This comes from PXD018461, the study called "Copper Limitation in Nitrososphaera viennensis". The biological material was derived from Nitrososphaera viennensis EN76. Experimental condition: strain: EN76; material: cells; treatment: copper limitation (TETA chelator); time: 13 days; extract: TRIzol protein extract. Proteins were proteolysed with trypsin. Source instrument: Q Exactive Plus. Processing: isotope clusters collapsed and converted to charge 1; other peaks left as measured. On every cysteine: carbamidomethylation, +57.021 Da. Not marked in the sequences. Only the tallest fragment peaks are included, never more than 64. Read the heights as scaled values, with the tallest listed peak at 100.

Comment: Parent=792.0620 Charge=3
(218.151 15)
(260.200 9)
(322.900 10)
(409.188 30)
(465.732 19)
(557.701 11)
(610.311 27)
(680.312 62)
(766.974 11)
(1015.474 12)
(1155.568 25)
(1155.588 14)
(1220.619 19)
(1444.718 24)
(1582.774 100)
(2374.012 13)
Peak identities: 218.151 -> y2 +AK; 610.311 -> y11(2+); 1444.718 -> y14 +GPA; 680.312 -> b6; 409.188 -> b7(2+) +H; 465.732 -> b8(2+) +I; 1155.568 -> b11 +GPA
Candidate: RADEAHHIGPAPPAQSYLNMAK [60%]
Measured neutral mass: 2373.164 Da